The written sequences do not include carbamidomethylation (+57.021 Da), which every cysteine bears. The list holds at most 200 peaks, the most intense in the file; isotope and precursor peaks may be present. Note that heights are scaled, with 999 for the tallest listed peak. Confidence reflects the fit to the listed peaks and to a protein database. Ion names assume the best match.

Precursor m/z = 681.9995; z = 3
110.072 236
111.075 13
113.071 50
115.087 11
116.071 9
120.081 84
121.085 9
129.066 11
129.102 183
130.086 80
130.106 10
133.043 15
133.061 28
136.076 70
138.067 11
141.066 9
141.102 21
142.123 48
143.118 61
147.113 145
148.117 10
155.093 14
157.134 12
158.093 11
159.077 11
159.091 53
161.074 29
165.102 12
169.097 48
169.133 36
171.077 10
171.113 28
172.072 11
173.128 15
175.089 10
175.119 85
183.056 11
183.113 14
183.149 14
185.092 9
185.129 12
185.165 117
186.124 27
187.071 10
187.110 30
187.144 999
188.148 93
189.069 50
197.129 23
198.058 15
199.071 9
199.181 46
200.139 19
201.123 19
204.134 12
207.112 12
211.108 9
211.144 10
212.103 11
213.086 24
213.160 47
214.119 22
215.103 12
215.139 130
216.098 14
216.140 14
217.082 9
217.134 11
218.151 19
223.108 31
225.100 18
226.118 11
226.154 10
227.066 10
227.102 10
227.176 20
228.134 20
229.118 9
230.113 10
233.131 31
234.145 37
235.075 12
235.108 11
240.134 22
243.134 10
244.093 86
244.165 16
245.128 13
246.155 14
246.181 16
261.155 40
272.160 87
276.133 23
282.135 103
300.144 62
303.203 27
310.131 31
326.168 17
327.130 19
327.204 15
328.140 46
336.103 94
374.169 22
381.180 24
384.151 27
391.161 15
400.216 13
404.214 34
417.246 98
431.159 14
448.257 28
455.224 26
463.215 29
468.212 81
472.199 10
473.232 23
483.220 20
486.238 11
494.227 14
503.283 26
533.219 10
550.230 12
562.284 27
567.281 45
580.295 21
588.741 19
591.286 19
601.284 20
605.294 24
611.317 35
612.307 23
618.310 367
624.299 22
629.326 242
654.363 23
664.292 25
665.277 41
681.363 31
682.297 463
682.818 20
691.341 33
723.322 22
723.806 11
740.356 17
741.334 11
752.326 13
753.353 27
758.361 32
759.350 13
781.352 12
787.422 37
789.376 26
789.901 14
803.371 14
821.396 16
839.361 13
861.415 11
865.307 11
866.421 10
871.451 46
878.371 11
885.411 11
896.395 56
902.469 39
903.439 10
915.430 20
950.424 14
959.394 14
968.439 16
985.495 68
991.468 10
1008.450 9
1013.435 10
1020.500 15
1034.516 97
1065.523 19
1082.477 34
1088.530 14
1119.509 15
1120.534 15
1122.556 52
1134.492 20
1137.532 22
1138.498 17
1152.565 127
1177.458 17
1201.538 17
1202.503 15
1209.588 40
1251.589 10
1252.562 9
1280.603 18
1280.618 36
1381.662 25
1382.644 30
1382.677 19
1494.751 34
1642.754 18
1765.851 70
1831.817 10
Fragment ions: 110.07 = immonium H | 111.08 = immonium H M+1 | 129.10 = y1-H2O | 130.09 = y1-NH3 | 130.11 = y1-H2O M+1 | 141.07 = int. AS-H2O | 143.12 = int. IG-CO | 147.11 = y1 | 148.12 = y1 M+1 | 159.08 = int. AS | 161.07 = int. GM-CO | 171.11 = int. IG | 172.07 = int. NG | 185.09 = int. PD-CO | 187.14 = a2 | 188.15 = a2 M+1 | 189.07 = int. GM | 197.13 = b2-H2O | 200.14 = int. NL-CO | 213.09 = int. PD | 215.14 = b2 | 216.14 = b2 M+1 | 225.10 = int. SH | 227.10 = int. EP | 228.13 = int. NL | 243.13 = int. LE | 244.17 = a3 | 246.18 = y2 | 272.16 = b3 | 303.20 = y3 | 327.13 = int. PDN | 336.10 = int. GMM(ox) | 384.15 = int. PDNG | 400.22 = y4-NH3 | 417.25 = y4 | 483.22 = int. PDNGV | 486.24 = b5-CH4SO | 550.23 = b5 | 605.29 = y11^2 | 611.32 = y6-H2O | 612.31 = y6-NH3 | 629.33 = y6 | 691.34 = y13^2 | 740.36 = y7-H2O | 741.33 = y7-NH3 | 758.36 = y7 | 821.40 = y15^2 | 871.45 = y8 | 915.43 = y17^2 | 985.50 = y9 | 1122.56 = y10 | 1209.59 = y11 | 1280.62 = y12 | 1381.66 = y13 | 1382.68 = y13 M+1 | 1494.75 = y14 | 1765.85 = y17-CH4SO
Peptide call: TIGMM(ox)ITASHNLEPDNGVK (toss-up); alternatively TIGM(ox)MITASHNLEPDNGVK (long shot)
The site of the modification is ambiguous.

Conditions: Species in the dataset: Spodoptera frugiperda and Trichoplusia ni. Experimental condition: strain: Sf21; material: cells; extract: tryptic peptides, high pH reversed-phase prefractionated; method: MaxQuant Andromeda peak list, HCD FTMS. Proteolysis was carried out with trypsin. The software merged each recognised isotope cluster into one peak at charge 1.